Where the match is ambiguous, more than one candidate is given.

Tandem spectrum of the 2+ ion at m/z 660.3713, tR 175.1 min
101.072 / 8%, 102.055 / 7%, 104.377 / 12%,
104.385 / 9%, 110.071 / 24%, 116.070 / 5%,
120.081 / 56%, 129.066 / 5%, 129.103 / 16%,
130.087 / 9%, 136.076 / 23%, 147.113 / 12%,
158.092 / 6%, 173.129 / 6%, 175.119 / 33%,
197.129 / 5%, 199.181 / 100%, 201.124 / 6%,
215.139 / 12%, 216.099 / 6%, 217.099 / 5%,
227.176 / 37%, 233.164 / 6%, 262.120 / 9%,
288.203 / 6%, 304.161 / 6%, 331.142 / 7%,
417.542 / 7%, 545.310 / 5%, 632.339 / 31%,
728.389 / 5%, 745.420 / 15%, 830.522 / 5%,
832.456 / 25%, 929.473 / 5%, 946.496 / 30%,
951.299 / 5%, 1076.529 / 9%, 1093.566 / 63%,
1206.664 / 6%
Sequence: IIFNSLSQLER
Confidence: 0.99
PTMs: none
Formula: C59H98N16O18
Theoretical neutral mass: 1318.7245 Da
Precursor error: +2.7 ppm
Intensity explained: 73%
Bond coverage: 9 of 10
Protein: Carboxynorspermidine/carboxyspermidine decarboxylase (nspC, A0ABR4RBK0)
Residues: 96-106
Precursor neutral mass: 1318.728 Da
Residues whose order the peaks leave open: Q8-L9
Matched peaks:
101.072 / 8% <imm Q>, 102.055 / 7% <imm E>, 104.377 / 12% <n/a>,
104.385 / 9% <n/a>, 110.071 / 24% <n/a>, 116.070 / 5% <n/a>,
120.081 / 56% <imm F>, 129.066 / 5% <n/a>, 129.103 / 16% <n/a>,
130.087 / 9% <n/a>, 136.076 / 23% <n/a>, 147.113 / 12% <n/a>,
158.092 / 6% <y1-17>, 173.129 / 6% <internal SL-28>, 175.119 / 33% <y1>,
197.129 / 5% <n/a>, 199.181 / 100% <a2>, 201.124 / 6% <internal SL>,
215.139 / 12% <n/a>, 216.099 / 6% <internal SQ>, 217.099 / 5% <n/a>,
227.176 / 37% <b2>, 233.164 / 6% <n/a>, 262.120 / 9% <internal FN>,
288.203 / 6% <n/a>, 304.161 / 6% <y2>, 331.142 / 7% <n/a>,
417.542 / 7% <n/a>, 545.310 / 5% <y4>, 632.339 / 31% <y5>,
728.389 / 5% <y6-17>, 745.420 / 15% <y6>, 830.522 / 5% <n/a>,
832.456 / 25% <y7>, 929.473 / 5% <y8-17>, 946.496 / 30% <y8>,
951.299 / 5% <n/a>, 1076.529 / 9% <y9-17>, 1093.566 / 63% <y9>,
1206.664 / 6% <y10>

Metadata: Derived from Bordetella bronchiseptica. Recorded for this sample: material: cells; medium: Stainer-Scholte medium. The proteins were cleaved with trypsin. Measured on Q Exactive.